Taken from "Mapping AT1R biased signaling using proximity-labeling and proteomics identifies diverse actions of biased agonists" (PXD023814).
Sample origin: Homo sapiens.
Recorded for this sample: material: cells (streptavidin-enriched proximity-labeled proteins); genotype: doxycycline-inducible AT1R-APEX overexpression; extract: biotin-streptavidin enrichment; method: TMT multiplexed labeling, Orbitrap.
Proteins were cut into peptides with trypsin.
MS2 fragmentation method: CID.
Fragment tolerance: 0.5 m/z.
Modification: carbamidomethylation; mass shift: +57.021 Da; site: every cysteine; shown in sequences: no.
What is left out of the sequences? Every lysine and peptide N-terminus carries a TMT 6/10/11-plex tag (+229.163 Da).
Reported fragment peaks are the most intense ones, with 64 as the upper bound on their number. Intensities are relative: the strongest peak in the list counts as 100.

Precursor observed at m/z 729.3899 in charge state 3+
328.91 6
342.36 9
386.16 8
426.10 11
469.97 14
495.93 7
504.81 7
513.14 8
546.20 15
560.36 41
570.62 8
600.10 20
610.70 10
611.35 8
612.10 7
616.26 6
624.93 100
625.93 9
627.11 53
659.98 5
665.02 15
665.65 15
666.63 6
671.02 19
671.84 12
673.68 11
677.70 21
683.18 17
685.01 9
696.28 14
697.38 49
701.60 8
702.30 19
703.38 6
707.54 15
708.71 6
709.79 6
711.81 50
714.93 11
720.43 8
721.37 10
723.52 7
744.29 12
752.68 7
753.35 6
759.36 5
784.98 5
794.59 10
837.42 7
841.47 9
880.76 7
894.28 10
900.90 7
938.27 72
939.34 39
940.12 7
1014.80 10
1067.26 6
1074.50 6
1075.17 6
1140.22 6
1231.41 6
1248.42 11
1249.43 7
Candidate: RPAEPGGPQEPGLASSPPGR
Match confidence: near certain
Theoretical neutral mass: 2185.1443 Da
Backbone bonds with an ion: 12 of 19
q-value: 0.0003
Species: Homo sapiens
Neutral mass: 2185.148 Da
Order not fixed by the main ion series: P2-E4, P5-G7, P8-Q9, P18-R20
Peak labels:
b(10)²⁺	624.93
y(10)	938.27
b(9)²⁺	560.36
y(10) 13C	939.34
y(6)	600.10
b(12)²⁺	702.30
y(7)	671.02
b(4)	683.18
y(10)²⁺	469.97
y(4)	426.10
b(10)	1248.42
b(11)²⁺	673.68
b(7)	894.28
b(1)	386.16
y(5)	513.14
y(19)²⁺	900.90
b(16)²⁺	880.76
y(16)²⁺	752.68
b(10) 13C	1249.43
y(3)	328.91
b(10)-NH3	1231.41
y(11)	1067.26